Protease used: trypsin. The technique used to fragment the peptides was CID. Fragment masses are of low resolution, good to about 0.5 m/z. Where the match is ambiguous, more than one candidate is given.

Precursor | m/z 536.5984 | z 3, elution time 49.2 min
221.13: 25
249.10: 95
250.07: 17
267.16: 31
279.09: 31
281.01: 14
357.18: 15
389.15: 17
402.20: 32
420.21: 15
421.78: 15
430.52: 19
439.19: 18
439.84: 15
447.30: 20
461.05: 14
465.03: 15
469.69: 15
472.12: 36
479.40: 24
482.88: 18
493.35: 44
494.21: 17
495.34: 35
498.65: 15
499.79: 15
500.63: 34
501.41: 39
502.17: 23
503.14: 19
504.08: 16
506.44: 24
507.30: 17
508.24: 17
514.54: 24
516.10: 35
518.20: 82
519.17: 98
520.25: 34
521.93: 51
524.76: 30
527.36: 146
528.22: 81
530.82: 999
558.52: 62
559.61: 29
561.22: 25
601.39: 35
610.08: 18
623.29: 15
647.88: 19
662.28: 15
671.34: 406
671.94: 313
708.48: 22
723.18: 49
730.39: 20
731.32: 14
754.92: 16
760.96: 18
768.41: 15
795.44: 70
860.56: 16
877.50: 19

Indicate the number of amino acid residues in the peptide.
It contains 13 residues.

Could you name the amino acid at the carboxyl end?
R = arginine.

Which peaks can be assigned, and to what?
{"y_5": 601.39, "y_9^2+": 558.52, "y_11^2+": 671.34, "b_2": 267.16, "b_4": 493.35, "b_2-H2O": 249.10, "parent-H2O^3+": 530.82, "b_4 iso1": 494.21}

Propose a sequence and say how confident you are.
EHPETHFEELALR
Assignment confidence: 99%